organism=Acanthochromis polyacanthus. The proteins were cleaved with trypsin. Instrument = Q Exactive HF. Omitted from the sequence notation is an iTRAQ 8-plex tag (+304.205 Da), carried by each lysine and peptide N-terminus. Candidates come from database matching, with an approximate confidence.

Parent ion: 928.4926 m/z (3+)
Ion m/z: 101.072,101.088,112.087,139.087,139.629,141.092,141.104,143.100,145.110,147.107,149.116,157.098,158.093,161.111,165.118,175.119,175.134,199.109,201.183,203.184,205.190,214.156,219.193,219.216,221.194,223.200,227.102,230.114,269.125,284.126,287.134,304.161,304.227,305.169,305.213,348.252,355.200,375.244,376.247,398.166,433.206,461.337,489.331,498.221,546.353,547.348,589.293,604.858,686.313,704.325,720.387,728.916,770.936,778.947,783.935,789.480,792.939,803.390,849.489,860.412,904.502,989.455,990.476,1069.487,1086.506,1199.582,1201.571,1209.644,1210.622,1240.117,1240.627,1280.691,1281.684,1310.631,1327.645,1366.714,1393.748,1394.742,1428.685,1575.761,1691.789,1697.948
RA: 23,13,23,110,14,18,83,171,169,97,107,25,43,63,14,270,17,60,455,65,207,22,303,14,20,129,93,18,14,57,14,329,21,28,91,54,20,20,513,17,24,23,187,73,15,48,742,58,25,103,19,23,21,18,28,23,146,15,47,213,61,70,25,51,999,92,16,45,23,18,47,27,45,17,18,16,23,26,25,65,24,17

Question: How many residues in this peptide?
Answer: Peptide length = 20 residues.

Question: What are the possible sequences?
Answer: AIGKDDFTQIPEGVN(+0.98)GVEER
How sure: 99%
Not ruled out: none close

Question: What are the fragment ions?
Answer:
175.12 y1
304.16 y2
433.21 y3
589.29 y5
704.33 y6
803.39 y7
860.41 y8
989.46 y9
1086.51 y10
1199.58 y11
1327.65 y12
1428.69 y13
1575.76 y14
376.25 b1
489.33 b2
546.35 b3
547.35 b5++
604.86 b6++
728.92 b8++
792.94 b9++
1697.95 b10
849.49 b10++
158.09 y1-NH3
287.13 y2-NH3
686.31 y6-H2O
1069.49 y10-NH3
1310.63 y12-NH3
783.94 b9-H2O++
348.25 a1
461.34 a2
157.10 int GV
199.11 int PE-CO
227.10 int PE
230.11 int TQ
284.13 int PEG
498.22 int PEGVN(+0.98)
720.39 int GKDD
101.07 imm. Q
112.09 imm. R-NH3
305.21 intact tag

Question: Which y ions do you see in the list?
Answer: y1, y2, y3, y5, y6, y7, y8, y9, y10, y11, y12, y13 and y14.